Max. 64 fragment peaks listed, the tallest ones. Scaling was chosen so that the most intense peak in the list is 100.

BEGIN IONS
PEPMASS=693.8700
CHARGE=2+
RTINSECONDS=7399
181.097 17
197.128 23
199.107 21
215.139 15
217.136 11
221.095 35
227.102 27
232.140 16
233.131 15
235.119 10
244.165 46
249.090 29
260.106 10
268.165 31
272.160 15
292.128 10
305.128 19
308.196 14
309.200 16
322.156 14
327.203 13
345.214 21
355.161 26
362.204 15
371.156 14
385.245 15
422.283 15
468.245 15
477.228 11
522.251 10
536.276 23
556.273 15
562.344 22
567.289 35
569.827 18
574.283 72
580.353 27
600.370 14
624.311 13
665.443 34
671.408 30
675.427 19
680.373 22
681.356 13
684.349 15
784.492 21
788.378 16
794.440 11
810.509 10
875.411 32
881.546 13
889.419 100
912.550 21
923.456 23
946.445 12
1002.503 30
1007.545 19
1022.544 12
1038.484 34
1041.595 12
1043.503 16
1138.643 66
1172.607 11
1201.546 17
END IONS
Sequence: M[Oxidation]TPEQLAAAITPK
Confidence: 0.99
Chemical formula: C60H103N15O20S | Intensity explained: 26% | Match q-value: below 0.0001 | Protein: Aspartate/prephenate aminotransferase (CT0966, Q8KDS8) | Location: 158-170 | Taxon: Chlorobaculum tepidum | Neutral mass: 1385.725 Da | Stretches of unproven order: M1-T2, A8-I10, P12-K13
Peaks accounted for:
- 244.165: y_2
- 345.214: y_3
- 600.370: y_6
- 671.408: y_7
- 784.492: y_8
- 912.550: y_9
- 1041.595: y_10
- 1138.643: y_11
- 569.827: y_11(2+)
- 249.090: b_2
- 327.203: y_3-18
- 221.095: a_2
- 355.161: internal PEQ
- 468.245: internal PEQL

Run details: Sample: Chlorobaculum tepidum TLS. Sample conditions: material: whole cell lysate; time: 40 hours post incubation. The digestion used trypsin. Fragmentation technique: HCD.